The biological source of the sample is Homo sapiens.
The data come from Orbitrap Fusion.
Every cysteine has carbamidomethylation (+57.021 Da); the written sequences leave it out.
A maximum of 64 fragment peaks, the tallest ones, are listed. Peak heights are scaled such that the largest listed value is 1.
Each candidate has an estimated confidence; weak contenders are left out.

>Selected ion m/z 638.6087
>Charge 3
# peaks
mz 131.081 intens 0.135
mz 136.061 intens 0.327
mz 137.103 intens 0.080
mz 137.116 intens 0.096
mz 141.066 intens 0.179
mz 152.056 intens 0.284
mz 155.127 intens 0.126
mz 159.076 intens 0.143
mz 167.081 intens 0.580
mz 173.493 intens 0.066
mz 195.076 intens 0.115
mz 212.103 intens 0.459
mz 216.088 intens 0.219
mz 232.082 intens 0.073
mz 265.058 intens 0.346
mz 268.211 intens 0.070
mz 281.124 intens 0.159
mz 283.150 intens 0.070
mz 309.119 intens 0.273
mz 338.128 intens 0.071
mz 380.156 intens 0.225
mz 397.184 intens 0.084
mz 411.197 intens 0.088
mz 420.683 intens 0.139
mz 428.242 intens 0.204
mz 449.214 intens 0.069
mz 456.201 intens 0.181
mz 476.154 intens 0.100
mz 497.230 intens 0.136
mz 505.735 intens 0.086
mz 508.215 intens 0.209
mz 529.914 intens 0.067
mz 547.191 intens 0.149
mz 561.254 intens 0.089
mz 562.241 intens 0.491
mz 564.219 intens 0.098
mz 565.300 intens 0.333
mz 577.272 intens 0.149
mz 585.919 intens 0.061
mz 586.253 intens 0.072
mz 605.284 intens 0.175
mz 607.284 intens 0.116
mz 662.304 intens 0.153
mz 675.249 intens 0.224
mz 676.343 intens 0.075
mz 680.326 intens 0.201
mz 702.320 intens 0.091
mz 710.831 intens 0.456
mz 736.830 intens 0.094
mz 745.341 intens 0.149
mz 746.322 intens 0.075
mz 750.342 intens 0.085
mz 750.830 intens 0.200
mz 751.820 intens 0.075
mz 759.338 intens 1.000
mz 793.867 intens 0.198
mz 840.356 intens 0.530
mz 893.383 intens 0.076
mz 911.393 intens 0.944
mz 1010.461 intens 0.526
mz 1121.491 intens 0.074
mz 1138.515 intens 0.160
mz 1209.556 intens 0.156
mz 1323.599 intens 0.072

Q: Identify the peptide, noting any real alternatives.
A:
1. ASAPS[Phospho]PNAQVACDHCLK[Label:13C(6)15N(2)], probability 0.99

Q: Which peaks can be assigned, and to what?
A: y7 at 911.393; y6 at 840.356; y8 at 1010.461; y14 3+ at 562.241; b3-H2O at 212.103; y12 2+ at 710.831; int. PS[Phospho] at 265.058; y4 at 565.300; int. PS[Phospho]PNAQ at 675.249; y3 at 428.242; y5 at 680.326; y14-H3PO4 2+ at 793.867; y7 2+ at 456.201; b2-H2O at 141.066; y10 2+ at 605.284; y9 at 1138.515; y10 at 1209.556; y11 2+ at 662.304; int. PS[Phospho]PNA at 547.191; y13-H3PO4 2+ at 745.341; b2 at 159.076; y6 2+ at 420.683; a2 at 131.081; y1 at 155.127; b7-H3PO4 at 607.284; b5-H2O at 476.154; y1-H2O at 137.116; y12-NH3 2+ at 702.320; y9-NH3 2+ at 561.254; int. PNAQ at 411.197; y8 2+ at 505.735; y7-H2O at 893.383; y9-NH3 at 1121.491; y15 3+ M+1 at 586.253; y11 at 1323.599; y2 at 268.211; y4 2+ at 283.150; y15 3+ at 585.919